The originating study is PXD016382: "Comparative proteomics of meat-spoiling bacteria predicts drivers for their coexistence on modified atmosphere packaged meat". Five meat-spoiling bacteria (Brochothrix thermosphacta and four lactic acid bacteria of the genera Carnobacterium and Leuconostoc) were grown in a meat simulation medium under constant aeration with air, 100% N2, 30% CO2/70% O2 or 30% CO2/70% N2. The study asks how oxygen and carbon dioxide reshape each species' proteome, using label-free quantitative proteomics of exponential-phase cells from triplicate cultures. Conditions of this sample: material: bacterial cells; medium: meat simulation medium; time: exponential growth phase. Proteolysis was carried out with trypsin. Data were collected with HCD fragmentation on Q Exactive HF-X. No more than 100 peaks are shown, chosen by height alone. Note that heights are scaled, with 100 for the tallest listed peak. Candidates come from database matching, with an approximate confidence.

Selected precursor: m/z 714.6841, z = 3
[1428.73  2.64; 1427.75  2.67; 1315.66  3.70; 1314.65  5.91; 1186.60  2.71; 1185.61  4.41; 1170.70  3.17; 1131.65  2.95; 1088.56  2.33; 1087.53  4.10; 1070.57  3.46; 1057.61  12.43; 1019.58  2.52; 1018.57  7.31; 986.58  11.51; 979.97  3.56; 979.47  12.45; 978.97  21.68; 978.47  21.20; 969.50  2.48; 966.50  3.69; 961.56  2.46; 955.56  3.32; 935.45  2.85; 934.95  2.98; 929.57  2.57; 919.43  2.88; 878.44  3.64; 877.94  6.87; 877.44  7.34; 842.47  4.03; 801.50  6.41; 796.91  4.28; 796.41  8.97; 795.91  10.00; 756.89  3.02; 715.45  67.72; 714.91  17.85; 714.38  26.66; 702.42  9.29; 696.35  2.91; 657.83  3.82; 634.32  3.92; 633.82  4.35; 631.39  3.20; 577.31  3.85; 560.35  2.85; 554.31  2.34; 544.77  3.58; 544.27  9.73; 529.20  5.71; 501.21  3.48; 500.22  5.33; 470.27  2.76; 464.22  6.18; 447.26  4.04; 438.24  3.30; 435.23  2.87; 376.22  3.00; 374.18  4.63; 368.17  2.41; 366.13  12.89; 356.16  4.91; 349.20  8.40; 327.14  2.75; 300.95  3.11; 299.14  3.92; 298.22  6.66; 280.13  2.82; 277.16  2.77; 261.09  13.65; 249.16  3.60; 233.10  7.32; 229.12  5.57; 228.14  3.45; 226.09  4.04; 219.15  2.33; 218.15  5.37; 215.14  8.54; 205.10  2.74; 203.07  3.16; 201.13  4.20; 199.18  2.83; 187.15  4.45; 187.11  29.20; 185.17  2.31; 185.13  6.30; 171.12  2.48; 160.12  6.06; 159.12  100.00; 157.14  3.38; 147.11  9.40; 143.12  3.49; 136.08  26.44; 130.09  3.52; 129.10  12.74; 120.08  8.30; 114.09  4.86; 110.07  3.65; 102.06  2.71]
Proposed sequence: SVSDYYLEDDIKHIDMAK (confidence 99%)
Modifications: none
Matched intensity: 53%
Bonds covered: 15 of 17
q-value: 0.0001
Residues the ladder does not order: S1-V2, K12-H13
Peak annotations: 147.11 is y1, 218.15 is y2, 349.20 is y3, 464.22 is y4, 577.31 is y5, 842.47 is y7, 955.56 is y8, 1070.57 is y9, 1185.61 is y10, 1314.65 is y11, 657.83 is y11++, 1427.75 is y12, 795.91 is y13++, 877.44 is y14++, 934.95 is y15++, 978.47 is y16++, 187.11 is b2, 129.10 is y1-H2O, 130.09 is y1-NH3, 201.13 is y2-NH3, 159.12 is a2, 203.07 is SD internal, 229.12 is DI internal, 249.16 is YL-CO internal, 277.16 is YL internal, 299.14 is YY-CO internal, 327.14 is YY internal, 366.13 is SDY internal, 529.20 is SDYY internal, 102.06 is imm E, 110.07 is imm H, 136.08 is imm Y, 160.12 is a2 isotope, 796.41 is y13++ isotope, 796.91 is y13++ 2nd isotope, 877.94 is y14++ isotope, 878.44 is y14++ 2nd isotope, 935.45 is y15++ isotope, 978.97 is y16++ isotope, 979.47 is y16++ 2nd isotope, 979.97 is y16++ 3rd isotope, 1315.66 is y11 isotope